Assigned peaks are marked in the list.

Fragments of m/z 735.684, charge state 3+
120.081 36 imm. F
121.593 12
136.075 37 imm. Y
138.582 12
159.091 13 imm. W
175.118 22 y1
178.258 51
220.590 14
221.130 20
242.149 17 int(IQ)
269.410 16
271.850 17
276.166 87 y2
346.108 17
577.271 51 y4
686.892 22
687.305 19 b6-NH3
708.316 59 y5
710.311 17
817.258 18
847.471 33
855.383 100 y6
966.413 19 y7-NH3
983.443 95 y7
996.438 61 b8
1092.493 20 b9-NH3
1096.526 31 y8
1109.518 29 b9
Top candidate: QVLDM[+15.9949]TYELIQFMWDTR [very high]
Monoisotopic mass: 2204.0282 Da
Matched intensity: 74%
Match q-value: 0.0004
Observed mass: 2204.030 Da

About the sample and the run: Conditions of this sample: organism: Saccharomyces cerevisiae. Protease for the digest: trypsin. The fragments were produced by HCD.